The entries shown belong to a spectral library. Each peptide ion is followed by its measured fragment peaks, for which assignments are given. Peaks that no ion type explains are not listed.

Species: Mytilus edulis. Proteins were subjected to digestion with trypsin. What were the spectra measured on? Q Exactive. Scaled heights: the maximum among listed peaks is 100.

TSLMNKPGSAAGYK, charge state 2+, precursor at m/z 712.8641
129.102 / 52.0 [y1-H2O], 130.086 / 8.1 [y1-NH3], 136.075 / 9.3 [Y immonium], 147.112 / 22.6 [y1]
161.092 / 6.5 [a2], 189.086 / 10.8 [b2], 243.144 / 12.2 [int(NK)], 284.159 / 44.7 [b3-H2O]
302.169 / 11.0 [b3], 310.177 / 10.9 [y2], 367.195 / 9.6 [y3], 438.236 / 10.0 [y4]
618.823 / 6.8 [y12²⁺], 750.378 / 100.0 [y8], 878.474 / 11.9 [y9], 992.508 / 28.3 [y10]
P(correct): 0.99